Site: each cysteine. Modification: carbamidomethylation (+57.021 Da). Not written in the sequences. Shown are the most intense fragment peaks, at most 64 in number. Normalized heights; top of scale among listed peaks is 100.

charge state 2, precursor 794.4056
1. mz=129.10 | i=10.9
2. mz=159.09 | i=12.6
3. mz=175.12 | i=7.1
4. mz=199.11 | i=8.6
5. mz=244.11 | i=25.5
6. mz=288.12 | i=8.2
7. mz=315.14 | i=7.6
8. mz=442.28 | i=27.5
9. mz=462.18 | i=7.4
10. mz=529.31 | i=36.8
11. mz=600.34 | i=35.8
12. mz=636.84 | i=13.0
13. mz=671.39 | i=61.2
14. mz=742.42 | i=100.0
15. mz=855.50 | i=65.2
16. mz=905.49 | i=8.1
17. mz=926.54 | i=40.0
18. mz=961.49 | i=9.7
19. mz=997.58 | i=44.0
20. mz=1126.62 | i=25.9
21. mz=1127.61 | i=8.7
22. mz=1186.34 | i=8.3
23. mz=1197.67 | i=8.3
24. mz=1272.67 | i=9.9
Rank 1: SSSEAEAALAAASPLGR
How sure: 0.99
Elemental formula: C65H110N20O26
Calculated monoisotopic mass: 1586.7900 Da
Error: +4.2 ppm
Protein: Short-chain dehydrogenase/reductase SDR (RAM_35750, A0A9R0P3F4)
Protein positions: 178-194
Organism: Amycolatopsis mediterranei
Residues whose order the peaks leave open: S1-E4, P14-G16
Ions assigned: 175.12: y1 | 442.28: y4 | 529.31: y5 | 600.34: y6 | 671.39: y7 | 742.42: y8 | 855.50: y9 | 926.54: y10 | 997.58: y11 | 1126.62: y12 | 1197.67: y13 | 462.18: b5 | 288.12: int. SEA

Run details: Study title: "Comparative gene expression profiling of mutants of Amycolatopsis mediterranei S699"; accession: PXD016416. The biological material was derived from Amycolatopsis mediterranei S699. Conditions of this sample: material: cells. Digestion protease: trypsin. Instrument: Q Exactive.